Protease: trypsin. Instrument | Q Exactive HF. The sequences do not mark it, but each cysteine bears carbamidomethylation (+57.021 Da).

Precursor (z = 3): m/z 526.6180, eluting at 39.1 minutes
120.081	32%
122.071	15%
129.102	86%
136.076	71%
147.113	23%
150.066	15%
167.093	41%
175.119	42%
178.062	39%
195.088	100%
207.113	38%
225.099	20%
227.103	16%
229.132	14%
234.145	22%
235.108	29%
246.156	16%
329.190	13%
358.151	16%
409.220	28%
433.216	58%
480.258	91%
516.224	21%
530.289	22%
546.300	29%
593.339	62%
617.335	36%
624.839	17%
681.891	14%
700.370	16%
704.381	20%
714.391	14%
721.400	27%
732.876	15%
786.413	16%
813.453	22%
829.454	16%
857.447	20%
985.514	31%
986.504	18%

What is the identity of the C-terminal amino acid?
Arginine [R].

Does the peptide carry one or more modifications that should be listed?
None to report.

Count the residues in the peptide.
The peptide is 14 residues long.

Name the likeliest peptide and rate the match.
ISNRDVTAQIAYAR [99%]

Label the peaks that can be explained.
y1 at 175.119, y2 at 246.156, y3 at 409.220, y4 at 480.258, y5 at 593.339, y6 at 721.400, y13++ at 732.876, b7 at 786.413, b8 at 857.447, b9 at 985.514, y2-NH3 at 229.132, a8 at 829.454, imm(Y) at 136.076

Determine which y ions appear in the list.
y1, y2, y3, y4, y5, y6 and y13.

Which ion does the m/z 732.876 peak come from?
The ion y13++ gives the peak at m/z 732.876; it corresponds to the last 13 residues (SNRDVTAQIAYAR), charge 2+.

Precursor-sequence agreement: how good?
The calculated m/z comes out at 526.6180, for an error of 0.0 ppm.